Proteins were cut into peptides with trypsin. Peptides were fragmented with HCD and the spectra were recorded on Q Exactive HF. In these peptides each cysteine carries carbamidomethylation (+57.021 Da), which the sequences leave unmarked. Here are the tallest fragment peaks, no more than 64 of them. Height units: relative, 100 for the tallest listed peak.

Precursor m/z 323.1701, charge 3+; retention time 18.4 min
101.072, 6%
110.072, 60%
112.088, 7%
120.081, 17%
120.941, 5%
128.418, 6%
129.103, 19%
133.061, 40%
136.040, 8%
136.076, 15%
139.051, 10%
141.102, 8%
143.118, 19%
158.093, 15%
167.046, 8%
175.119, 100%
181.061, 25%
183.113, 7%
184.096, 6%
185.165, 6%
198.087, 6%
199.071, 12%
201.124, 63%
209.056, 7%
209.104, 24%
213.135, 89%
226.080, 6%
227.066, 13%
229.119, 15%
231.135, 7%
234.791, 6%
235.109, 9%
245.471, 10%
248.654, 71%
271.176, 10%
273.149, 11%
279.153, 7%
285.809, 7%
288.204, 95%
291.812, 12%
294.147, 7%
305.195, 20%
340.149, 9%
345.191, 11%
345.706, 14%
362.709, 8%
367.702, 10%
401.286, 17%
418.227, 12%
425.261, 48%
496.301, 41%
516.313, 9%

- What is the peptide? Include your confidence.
  1) DQDLAHLR | 0.99

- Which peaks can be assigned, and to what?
  175.119 -> y(1); 288.204 -> y(2); 425.261 -> y(3); 213.135 -> y(3)(2+); 496.301 -> y(4); 248.654 -> y(4)(2+); 305.195 -> y(5)(2+); 362.709 -> y(6)(2+); 158.093 -> y(1)-NH3; 271.176 -> y(2)-NH3; 418.227 -> y(7)-NH3(2+); 226.080 -> b(2)-H2O; 227.066 -> b(2)-NH3; 201.124 -> DL-CO internal; 209.104 -> AH internal; 229.119 -> DL internal; 101.072 -> imm Q; 110.072 -> imm H; 112.088 -> imm R-NH3

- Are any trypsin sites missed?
  Count: 0.

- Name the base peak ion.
  mz=175.119; ion=y(1); description=the last residue (R), charge 1+

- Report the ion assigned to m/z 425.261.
  For m/z 425.261, the assignment is y(3): the last 3 residues (HLR), charge 1+.

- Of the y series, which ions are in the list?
  y1, y2, y3, y4, y5 and y6.